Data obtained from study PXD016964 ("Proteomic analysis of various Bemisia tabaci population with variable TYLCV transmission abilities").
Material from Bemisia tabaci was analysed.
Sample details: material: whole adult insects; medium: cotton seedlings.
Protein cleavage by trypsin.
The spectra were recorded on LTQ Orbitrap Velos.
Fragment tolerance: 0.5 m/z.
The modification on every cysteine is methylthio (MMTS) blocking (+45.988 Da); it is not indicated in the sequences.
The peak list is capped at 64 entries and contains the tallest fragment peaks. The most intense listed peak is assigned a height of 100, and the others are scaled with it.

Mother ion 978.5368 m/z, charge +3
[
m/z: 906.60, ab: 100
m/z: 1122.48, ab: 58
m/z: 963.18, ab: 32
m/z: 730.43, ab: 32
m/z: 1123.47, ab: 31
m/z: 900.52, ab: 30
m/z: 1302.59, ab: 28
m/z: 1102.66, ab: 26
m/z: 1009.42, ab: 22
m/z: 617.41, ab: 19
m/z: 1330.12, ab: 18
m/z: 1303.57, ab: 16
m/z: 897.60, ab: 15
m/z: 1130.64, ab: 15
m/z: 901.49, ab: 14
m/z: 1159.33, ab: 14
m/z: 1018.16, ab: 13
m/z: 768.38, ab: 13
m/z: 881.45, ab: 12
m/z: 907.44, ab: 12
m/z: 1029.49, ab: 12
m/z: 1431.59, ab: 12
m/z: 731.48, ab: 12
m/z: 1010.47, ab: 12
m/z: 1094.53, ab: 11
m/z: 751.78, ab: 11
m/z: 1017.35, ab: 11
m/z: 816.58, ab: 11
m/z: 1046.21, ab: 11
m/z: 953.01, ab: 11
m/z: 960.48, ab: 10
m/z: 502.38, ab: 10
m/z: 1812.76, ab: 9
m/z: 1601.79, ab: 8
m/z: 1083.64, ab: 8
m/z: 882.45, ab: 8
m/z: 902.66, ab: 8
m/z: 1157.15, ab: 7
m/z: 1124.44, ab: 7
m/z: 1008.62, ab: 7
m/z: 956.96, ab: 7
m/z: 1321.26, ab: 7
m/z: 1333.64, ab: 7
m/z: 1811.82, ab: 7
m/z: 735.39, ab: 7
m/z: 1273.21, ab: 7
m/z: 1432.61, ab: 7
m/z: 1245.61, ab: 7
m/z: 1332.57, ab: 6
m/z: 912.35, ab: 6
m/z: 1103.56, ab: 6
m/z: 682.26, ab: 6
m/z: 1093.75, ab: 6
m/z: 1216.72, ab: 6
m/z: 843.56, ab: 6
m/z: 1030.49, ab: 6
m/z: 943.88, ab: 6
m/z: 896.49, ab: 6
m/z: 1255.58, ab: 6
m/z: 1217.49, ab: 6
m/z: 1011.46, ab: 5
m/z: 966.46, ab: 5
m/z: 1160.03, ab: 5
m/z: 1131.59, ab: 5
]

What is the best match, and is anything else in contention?
LNHNAAFLQLPIGLEGDTEGIIDLITR - 90%

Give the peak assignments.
[(906.60, "y17++"), (1122.48, "b10"), (963.18, "y18++"), (730.43, "y6"), (1123.47, "b10 isotope"), (900.52, "y8"), (1302.59, "y12"), (1102.66, "b21++"), (1009.42, "b9"), (617.41, "y5"), (1330.12, "b25++"), (1303.57, "y12 isotope"), (897.60, "y17-H2O++"), (1130.64, "y10"), (901.49, "y8 isotope"), (1159.33, "b22++"), (768.38, "b7"), (881.45, "b8"), (1029.49, "y9"), (1431.59, "y13"), (731.48, "y6 isotope"), (1010.47, "b9 isotope"), (751.78, "b14++"), (1017.35, "b19++"), (816.58, "b15++"), (1046.21, "b20++"), (953.01, "b18++"), (502.38, "y4"), (1812.76, "y17 isotope"), (1601.79, "y15"), (1083.64, "y20++"), (882.45, "b8 isotope"), (1157.15, "y21++"), (1008.62, "b19-H2O++"), (1811.82, "y17"), (1273.21, "b24++"), (1432.61, "y13 isotope"), (1245.61, "y11"), (1332.57, "b12"), (1093.75, "b21-H2O++"), (1216.72, "b23++"), (843.56, "y7"), (1030.49, "y9 isotope"), (943.88, "b18-H2O++"), (1131.59, "y10 isotope")]

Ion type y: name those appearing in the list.
y4, y5, y6, y7, y8, y9, y10, y11, y12, y13, y15, y17, y18, y20 and y21.

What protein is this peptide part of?
Elongation factor G, mitochondrial (BEMITA_LOCUS8967, A0A9P0AGG0), residues 193 to 219.

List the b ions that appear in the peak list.
b7, b8, b9, b10, b12, b14, b15, b18, b19, b20, b21, b22, b23, b24 and b25.

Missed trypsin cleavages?
Zero missed sites.